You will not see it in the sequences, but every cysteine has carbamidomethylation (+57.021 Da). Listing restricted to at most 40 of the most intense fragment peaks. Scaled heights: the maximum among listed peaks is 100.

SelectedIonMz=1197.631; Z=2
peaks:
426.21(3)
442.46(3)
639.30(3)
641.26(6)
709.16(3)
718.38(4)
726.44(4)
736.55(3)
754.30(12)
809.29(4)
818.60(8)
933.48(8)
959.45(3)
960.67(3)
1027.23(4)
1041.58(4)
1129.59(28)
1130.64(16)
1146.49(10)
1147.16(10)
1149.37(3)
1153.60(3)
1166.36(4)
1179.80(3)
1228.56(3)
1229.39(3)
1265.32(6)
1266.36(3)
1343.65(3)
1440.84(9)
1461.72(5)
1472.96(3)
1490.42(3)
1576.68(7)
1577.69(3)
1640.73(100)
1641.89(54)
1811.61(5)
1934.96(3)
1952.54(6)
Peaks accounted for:
- y7, 818.60
- y8, 933.48
- y10, 1129.59
- y11, 1228.56
- y12, 1343.65
- y15, 1640.73
- y19(2+), 1027.23
- b6, 641.26
- b7, 754.30
- b11, 1166.36
- b14, 1461.72
- b15, 1576.68
- b18-H2O, 1934.96
- a7, 726.44
- y10 iso1, 1130.64
- y11 iso1, 1229.39
- b15 iso1, 1577.69
- y15 iso1, 1641.89
Candidate: LLDELGIPAEDVPVDQFTPLGR 90%
Matched intensity: 74% | Bond coverage: 8 of 21 | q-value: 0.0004 | Source protein: isopentenyl-diphosphate Delta-isomerase (OJ1612_A04.101, A0A0P0X7B7) | Protein positions: 118-139 | Taxon: Oryza sativa | Precursor neutral mass: 2393.247 Da

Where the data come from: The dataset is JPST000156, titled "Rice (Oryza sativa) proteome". Sample origin: Oryza sativa. enzyme=trypsin. The measurements were made on LTQ Orbitrap. Fragment tolerance: 0.5 m/z.